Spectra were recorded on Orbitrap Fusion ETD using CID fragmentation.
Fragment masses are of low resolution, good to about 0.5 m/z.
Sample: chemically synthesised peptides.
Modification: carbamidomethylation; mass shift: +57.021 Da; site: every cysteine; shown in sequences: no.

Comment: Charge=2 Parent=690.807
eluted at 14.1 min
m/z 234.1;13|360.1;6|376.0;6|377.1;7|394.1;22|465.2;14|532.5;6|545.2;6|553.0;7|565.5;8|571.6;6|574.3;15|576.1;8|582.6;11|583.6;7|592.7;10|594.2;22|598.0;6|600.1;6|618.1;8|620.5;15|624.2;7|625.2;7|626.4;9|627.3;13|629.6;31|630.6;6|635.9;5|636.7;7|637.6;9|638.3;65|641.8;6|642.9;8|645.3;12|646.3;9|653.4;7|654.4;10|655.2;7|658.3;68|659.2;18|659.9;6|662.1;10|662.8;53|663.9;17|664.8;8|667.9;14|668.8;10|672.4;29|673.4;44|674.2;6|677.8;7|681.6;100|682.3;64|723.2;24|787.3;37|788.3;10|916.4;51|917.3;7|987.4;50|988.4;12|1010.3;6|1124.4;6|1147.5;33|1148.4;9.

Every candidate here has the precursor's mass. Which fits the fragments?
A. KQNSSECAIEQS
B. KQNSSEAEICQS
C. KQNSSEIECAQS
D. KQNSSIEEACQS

D fits best.

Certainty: 99%
Peaks accounted for: 234.1 y2, 376.0 y3-H2O, 377.1 y3-NH3, 394.1 y3, 465.2 y4, 545.2 b5, 574.3 b10++, 576.1 y5-H2O, 594.2 y5, 638.3 b11++, 658.3 b6, 659.2 b6 13C, 681.6 prec-H2O++, 723.2 y6, 787.3 b7, 788.3 b7 13C, 916.4 b8, 917.3 b8 13C, 987.4 b9, 988.4 b9 13C, 1010.3 y9, 1124.4 y10, 1147.5 b10, 1148.4 b10 13C